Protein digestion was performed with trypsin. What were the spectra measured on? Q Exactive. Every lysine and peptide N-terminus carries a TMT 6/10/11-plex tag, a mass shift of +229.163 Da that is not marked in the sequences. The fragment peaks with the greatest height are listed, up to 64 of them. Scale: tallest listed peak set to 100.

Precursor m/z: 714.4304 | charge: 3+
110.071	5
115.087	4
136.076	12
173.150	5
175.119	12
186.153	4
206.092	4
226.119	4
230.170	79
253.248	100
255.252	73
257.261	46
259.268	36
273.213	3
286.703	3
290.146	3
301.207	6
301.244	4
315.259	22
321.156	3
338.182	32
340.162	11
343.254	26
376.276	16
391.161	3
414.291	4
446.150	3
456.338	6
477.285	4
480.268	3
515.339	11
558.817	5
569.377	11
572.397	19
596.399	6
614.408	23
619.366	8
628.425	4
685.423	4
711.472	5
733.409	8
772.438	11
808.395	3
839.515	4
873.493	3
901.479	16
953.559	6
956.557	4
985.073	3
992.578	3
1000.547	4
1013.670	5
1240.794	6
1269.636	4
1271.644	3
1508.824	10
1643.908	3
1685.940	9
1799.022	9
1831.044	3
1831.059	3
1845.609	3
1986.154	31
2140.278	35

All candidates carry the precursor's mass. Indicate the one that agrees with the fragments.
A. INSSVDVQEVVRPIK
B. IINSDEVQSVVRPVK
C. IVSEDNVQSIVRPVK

IINSDEVQSVVRPVK, choice B.

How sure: 99%
Peaks accounted for:
230.170,cleaved tag
286.703,y3++
315.259,a1
343.254,b1
376.276,y1
414.291,y5++
446.150,internal-NSDE
456.338,b2
572.397,y3
685.423,y10++
711.472,y4-NH3
772.438,b5
873.493,a6
901.479,b6
1000.547,b7
1013.670,y7
1240.794,y9
1685.940,y13
1799.022,y14